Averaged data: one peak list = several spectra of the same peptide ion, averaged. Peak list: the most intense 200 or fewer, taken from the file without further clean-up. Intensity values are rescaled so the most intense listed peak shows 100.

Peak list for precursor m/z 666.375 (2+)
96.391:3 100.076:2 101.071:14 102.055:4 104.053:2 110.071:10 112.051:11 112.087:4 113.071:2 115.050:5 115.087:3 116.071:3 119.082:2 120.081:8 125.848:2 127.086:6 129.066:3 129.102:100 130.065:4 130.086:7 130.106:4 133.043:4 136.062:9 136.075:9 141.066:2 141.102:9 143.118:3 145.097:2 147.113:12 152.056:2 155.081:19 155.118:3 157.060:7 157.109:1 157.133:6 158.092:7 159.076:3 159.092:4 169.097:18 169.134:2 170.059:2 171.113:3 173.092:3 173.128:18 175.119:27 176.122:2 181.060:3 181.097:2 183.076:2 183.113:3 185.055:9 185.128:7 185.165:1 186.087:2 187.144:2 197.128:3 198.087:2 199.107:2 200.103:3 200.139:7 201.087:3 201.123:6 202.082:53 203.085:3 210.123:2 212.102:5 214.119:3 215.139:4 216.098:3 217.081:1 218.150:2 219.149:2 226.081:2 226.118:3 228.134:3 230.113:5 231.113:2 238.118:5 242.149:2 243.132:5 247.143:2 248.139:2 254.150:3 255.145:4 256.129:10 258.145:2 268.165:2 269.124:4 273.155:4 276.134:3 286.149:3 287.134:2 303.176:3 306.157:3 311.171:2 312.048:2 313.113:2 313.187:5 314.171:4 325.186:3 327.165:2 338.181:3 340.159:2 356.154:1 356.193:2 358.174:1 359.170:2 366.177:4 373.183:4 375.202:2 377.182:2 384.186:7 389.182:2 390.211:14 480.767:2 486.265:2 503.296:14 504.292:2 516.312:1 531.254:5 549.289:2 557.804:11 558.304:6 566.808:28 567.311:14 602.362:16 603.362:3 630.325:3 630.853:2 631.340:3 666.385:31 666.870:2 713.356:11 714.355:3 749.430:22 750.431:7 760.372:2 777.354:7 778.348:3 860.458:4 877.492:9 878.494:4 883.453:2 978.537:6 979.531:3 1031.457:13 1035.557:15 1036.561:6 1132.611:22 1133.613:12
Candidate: AKPGTQFVLSQR
Est. probability: 99%
Calculated monoisotopic mass: 1330.7357 Da
Cleavages seen: 11 of 11
Protein: Tyrosine-protein kinase etk (etk, P38134)
Residues the ladder does not order: none
Fragment assignments: 175.119 y1 | 303.176 y2 | 390.211 y3 | 503.296 y4 | 602.362 y5 | 749.430 y6 | 877.492 y7 | 978.537 y8 | 1035.557 y9 | 1132.611 y10 | 566.808 y10++ | 630.853 y11++ | 200.139 b2 | 157.109 y1-H2O | 158.092 y1-NH3 | 286.149 y2-NH3 | 373.183 y3-NH3 | 486.265 y4-NH3 | 860.458 y7-NH3 | 480.767 y8-H2O++ | 557.804 y10-H2O++ | 183.113 b2-NH3 | 713.356 b7-NH3 | 238.118 int PGT-H2O | 256.129 int PGT | 269.124 int GTQ-H2O | 287.134 int GTQ | 359.170 int TQF-H2O | 375.202 int QFV | 377.182 int TQF | 384.186 int PGTQ | 531.254 int PGTQF | 630.325 int PGTQFV | 101.071 Q immonium | 112.087 R-NH3 immonium | 120.081 F immonium | 176.122 y1 M+1 | 504.292 y4 M+1 | 558.304 y10-H2O++ M+1 | 567.311 y10++ M+1 | 603.362 y5 M+1 | 714.355 b7-NH3 M+1 | 750.431 y6 M+1 | 878.494 y7 M+1 | 979.531 y8 M+1 | 1036.561 y9 M+1 | 1133.613 y10 M+1

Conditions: Origin (species): Escherichia coli. Fragmented by HCD.